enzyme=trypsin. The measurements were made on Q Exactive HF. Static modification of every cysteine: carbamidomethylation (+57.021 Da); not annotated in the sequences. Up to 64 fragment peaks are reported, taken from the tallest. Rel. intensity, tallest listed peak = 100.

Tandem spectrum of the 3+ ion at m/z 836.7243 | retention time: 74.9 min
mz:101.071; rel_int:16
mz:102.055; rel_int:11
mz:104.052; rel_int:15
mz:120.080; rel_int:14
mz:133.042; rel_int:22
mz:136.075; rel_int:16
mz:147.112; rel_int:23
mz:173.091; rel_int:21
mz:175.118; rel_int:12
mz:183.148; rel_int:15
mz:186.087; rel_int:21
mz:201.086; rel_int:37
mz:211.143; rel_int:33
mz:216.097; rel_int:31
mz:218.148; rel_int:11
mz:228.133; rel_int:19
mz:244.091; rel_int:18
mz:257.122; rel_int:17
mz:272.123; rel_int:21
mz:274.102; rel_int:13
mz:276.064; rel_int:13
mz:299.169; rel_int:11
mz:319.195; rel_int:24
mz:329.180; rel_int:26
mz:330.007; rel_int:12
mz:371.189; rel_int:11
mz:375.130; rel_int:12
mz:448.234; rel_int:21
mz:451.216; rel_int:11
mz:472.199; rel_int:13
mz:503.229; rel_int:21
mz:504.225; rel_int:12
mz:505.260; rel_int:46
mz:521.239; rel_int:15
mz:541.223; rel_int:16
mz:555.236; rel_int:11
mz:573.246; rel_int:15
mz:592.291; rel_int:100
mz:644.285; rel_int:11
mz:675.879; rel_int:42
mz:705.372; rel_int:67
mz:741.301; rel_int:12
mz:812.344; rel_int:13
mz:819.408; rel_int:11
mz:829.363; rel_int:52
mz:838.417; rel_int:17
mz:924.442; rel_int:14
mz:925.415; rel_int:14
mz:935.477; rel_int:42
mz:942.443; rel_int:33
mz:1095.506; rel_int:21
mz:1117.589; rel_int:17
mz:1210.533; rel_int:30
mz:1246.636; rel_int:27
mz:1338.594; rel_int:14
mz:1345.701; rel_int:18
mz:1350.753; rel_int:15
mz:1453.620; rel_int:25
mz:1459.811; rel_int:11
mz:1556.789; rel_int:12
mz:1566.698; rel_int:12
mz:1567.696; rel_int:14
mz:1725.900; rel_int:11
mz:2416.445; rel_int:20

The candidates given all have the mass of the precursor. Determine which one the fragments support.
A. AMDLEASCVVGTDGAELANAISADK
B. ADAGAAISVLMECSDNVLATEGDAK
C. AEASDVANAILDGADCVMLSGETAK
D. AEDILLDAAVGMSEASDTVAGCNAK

Answer: C (AEASDVANAILDGADCVMLSGETAK). Count the b and y ions that match: 1 for A, 2 for B, 19 for C and 3 for D.

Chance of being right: 0.99
Peak identities: 147.112 y(1) +K | 218.148 y(2) +A | 319.195 y(3) +T | 448.234 y(4) +E | 505.260 y(5) +G | 592.291 y(6) +S | 705.372 y(7) +L | 935.477 y(9) +VM | 1095.506 y(10) +C | 1210.533 y(11) +D | 1338.594 y(13) +GA | 1453.620 y(14) +D | 1566.698 y(15) +L | 201.086 b(2) +AE | 272.123 b(3) +A | 573.246 b(6) +SDV | 644.285 b(7) +A | 829.363 b(9) +NA | 942.443 b(10) +I | 555.236 b(6)-18 | 741.301 b(8)-17 | 812.344 b(9)-17 | 924.442 b(10)-18 | 925.415 b(10)-17 | 173.091 a(2) | 186.087 internal AN | 244.091 internal DGA | 257.122 internal ANA | 274.102 internal ASD | 276.064 internal DC | 299.169 internal NAI | 375.130 internal DCV | 504.225 internal CVML | 102.055 imm. E | 104.052 imm. M | 133.042 imm. C(cam) | 1567.696 y(15) isotope